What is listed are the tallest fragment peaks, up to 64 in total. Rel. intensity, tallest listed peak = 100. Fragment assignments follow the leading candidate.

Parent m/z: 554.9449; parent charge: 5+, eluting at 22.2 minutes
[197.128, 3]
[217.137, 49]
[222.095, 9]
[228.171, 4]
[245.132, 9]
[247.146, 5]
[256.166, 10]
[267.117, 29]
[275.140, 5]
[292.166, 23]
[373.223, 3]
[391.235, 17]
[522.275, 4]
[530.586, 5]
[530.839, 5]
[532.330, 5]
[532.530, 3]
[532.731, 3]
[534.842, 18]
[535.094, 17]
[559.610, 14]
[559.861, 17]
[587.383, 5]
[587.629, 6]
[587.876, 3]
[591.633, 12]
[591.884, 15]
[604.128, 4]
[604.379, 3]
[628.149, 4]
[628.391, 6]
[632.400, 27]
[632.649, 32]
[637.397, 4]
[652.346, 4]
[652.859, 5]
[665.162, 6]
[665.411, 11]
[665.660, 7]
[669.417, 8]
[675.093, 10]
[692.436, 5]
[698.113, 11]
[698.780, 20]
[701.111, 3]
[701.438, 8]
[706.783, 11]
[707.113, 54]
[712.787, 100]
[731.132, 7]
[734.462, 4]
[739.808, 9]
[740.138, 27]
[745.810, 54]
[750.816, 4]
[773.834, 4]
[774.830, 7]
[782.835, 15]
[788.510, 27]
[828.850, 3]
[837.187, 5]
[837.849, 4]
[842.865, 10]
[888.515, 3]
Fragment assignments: [(888.515, "y8"), (712.787, "y18+++"), (745.810, "y19+++"), (788.510, "y20+++"), (842.865, "y21+++"), (532.330, "y22^5"), (245.132, "b2"), (217.137, "a2"), (391.235, "int(YKV)"), (522.275, "int(MYKV)"), (532.530, "y22^5 isotope"), (532.731, "y22^5 2nd isotope")]
Putative IDs:
  IMYKVPLIRKKSLRRTLSERGLL - low

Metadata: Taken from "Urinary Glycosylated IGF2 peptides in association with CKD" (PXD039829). The sample derives from Homo sapiens. Sample conditions: material: urine; method: CE-MS/MS, Orbitrap Velos, positive mode, HCD. No protease was used to prepare these peptides.